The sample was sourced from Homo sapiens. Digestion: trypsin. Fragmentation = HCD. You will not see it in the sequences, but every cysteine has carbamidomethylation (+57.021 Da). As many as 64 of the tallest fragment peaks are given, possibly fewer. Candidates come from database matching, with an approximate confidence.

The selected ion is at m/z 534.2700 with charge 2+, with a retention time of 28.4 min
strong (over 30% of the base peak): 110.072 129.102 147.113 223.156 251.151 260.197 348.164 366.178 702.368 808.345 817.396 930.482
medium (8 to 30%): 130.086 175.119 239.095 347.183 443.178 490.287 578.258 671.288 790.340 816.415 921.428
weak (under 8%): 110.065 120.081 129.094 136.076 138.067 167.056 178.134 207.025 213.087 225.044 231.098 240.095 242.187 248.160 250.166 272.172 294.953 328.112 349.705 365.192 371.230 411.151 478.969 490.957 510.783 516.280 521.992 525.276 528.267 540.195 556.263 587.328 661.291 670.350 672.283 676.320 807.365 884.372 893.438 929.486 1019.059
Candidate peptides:
* HLN[Deamidated]PDTELK, highly likely
Molecular formula: C46H74N12O17
Calculated mass: 1066.5295 Da
Intensity explained: 77%
Backbone bonds with an ion: 6 of 8
Protein match: Ribosome quality control complex subunit TCF25 (TCF25, Q9BQ70)
Residues: 184-192
Stretches of unproven order: P4-D5, T6-E7
What each peak is:
110.07: imm. H
129.10: y1-H2O
130.09: y1-NH3
147.11: y1
213.09: internal N[Deamidated]P
223.16: a2
231.10: internal TE
242.19: y2-H2O
251.15: b2
260.20: y2
328.11: internal N[Deamidated]PD
348.16: b3-H2O
366.18: b3
371.23: y3-H2O
443.18: internal PDTE
490.29: y4
556.26: internal PDTEL
578.26: b5
661.29: b6-H2O
702.37: y6
790.34: b7-H2O
808.35: b7
817.40: y7
893.44: a8
921.43: b8
930.48: y8